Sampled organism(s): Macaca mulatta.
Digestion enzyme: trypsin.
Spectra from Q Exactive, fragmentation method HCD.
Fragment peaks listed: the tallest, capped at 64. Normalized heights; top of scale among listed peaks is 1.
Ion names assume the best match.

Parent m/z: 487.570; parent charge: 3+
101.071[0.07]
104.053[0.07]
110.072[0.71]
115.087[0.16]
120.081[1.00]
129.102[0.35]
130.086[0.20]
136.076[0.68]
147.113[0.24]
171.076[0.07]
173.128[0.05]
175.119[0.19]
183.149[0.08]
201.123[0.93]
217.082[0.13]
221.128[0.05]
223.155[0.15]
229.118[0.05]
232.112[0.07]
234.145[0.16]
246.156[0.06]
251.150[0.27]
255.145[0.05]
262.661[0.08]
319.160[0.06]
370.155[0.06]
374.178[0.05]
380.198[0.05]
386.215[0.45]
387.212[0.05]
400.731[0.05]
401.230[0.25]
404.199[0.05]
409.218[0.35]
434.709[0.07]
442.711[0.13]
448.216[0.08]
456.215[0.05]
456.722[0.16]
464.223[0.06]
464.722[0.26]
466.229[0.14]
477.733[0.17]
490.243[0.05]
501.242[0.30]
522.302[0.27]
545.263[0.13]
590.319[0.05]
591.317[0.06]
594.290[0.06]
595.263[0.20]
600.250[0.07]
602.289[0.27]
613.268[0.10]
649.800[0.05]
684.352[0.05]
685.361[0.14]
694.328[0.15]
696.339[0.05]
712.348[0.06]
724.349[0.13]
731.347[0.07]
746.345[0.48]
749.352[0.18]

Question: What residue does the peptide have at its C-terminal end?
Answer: Arginine, R.

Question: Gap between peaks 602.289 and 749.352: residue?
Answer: A difference of 147.063 is observed; it matches phenylalanine (F), residue mass 147.068.

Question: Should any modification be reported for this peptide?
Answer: No, nothing to report.

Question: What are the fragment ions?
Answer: 175.119 y1 +R, 386.215 y4 +GGP, 501.242 y5 +D, 602.289 y6 +T, 749.352 y7 +F, 370.155 b3 +TMH, 712.348 b7, 595.263 b12++, 255.145 y2-NH3, 731.347 y7-H2O, 466.229 y9-H2O++, 694.328 b7-H2O, 684.352 a7, 104.053 Imm-M, 110.072 Imm-H, 120.081 Imm-F

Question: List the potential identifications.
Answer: TMHAATVFTDGGPR (99%)

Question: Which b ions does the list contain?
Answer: b3, b7 and b12.

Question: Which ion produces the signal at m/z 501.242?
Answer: The peak at m/z 501.242 comes from y5, that is, the last 5 residues (DGGPR), charge 1+.

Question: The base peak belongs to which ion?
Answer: The ion at m/z 120.081 is Imm-F, corresponding to the immonium ion of phenylalanine.

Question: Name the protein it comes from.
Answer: Protein HEG homolog 1 (HEG1, F6RHB7), residues 326 to 339; it is shared, with other genes numbering 1.